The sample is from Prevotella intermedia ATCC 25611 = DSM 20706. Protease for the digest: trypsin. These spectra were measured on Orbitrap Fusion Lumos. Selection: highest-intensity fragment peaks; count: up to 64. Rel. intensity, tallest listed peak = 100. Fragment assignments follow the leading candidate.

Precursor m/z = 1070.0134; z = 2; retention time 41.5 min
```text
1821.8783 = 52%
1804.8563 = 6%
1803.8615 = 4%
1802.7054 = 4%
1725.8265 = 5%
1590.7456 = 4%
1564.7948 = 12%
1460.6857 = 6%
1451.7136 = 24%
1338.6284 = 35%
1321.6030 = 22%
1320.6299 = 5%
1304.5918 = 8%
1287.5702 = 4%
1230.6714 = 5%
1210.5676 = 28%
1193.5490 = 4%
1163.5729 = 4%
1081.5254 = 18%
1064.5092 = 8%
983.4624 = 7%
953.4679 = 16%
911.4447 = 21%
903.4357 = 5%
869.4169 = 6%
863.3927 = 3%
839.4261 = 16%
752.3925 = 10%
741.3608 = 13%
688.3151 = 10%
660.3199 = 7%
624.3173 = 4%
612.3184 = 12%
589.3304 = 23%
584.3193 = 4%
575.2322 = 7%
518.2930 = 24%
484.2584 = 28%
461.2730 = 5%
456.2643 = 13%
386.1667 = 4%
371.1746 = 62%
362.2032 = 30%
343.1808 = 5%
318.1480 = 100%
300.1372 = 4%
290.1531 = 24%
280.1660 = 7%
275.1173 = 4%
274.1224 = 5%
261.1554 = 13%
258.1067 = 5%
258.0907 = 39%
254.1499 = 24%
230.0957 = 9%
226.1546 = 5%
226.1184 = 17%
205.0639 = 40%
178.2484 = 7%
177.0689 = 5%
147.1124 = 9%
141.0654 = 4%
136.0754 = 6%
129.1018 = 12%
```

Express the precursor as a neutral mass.
That works out to 2138.012 Da: (m/z − 1.00728) × 2.

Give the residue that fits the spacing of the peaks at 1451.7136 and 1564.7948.
Observed difference: 113.0812. Matching residue: leucine or isoleucine (L/I). Residue mass: 113.0841.

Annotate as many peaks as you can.
147.1124 y1+ +K, 261.1554 y2+ +N, 362.2032 y3+ +T, 461.2730 y4+ +V, 518.2930 y5+ +G, 589.3304 y6+ +A, 752.3925 y7+ +Y, 839.4261 y8+ +S, 953.4679 y9+ +N, 1081.5254 y10+ +Q, 1210.5676 y11+ +E, 1338.6284 y12+ +Q, 1451.7136 y13+ +I, 1564.7948 y14+ +L, 1821.8783 y16+ +PC[Carbamidomethyl], 911.4447 y16++, 205.0639 b2+ +M[Oxidation]G, 318.1480 b3+ +I, 575.2322 b5+ +PC[Carbamidomethyl], 688.3151 b6+ +L, 129.1018 y1-H2O+, 1064.5092 y10-NH3+, 1193.5490 y11-NH3+, 1321.6030 y12-NH3+, 1803.8615 y16-H2O+, 1804.8563 y16-NH3+, 141.0654 b2-CH4SO+, 254.1499 b3-CH4SO+, 300.1372 b3-H2O+, 624.3173 b6-CH4SO+, 177.0689 a2+, 290.1531 a3+, 660.3199 a6+, 230.0957 internal-PC[Carbamidomethyl]-CO, 258.0907 internal-PC[Carbamidomethyl], 258.1067 internal-QE, 274.1224 internal-C[Carbamidomethyl]L, 371.1746 internal-IPC[Carbamidomethyl], 386.1667 internal-QEQ, 484.2584 internal-IPC[Carbamidomethyl]L, 612.3184 internal-PC[Carbamidomethyl]LIQ, 741.3608 internal-PC[Carbamidomethyl]LIQE, 136.0754 imm(Y)

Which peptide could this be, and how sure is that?
M[Oxidation]GIPC[Carbamidomethyl]LIQEQNSYAGVTNK (prob. 0.99)